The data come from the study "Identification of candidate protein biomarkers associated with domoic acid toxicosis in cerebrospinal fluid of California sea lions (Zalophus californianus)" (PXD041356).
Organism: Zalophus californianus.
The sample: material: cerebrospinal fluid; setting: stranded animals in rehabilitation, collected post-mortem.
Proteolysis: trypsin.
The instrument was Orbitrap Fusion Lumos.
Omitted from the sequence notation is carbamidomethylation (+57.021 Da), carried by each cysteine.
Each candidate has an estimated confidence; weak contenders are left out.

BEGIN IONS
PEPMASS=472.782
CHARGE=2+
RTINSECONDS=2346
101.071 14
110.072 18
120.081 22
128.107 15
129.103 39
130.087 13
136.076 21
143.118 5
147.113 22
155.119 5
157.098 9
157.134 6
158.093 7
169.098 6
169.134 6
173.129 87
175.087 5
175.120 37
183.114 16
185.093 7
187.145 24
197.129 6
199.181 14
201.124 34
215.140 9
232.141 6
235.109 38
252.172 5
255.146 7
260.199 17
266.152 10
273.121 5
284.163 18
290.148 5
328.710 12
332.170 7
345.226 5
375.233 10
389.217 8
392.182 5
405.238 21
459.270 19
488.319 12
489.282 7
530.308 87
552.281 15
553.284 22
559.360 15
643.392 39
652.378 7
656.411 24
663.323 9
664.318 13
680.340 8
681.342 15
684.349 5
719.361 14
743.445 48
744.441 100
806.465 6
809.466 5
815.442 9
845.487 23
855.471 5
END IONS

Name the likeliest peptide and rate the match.
  VTTIANLGR [almost certain]

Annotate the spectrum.
* 158.09 = y1-17
* 173.13 = a2
* 175.12 = y1
* 183.11 = b2-18
* 187.15 = int. TI-28
* 197.13 = int. TI-18
* 201.12 = b2
* 215.14 = int. TI
* 232.14 = y2
* 284.16 = b3-18
* 345.23 = y3
* 459.27 = y4
* 530.31 = y5
* 643.39 = y6
* 744.44 = y7
* 845.49 = y8
Probable co-eluting peptide: TVSPALISR (2+, m/z 472.28): y4 488.32, y5 559.36, y6 656.41, y7 743.45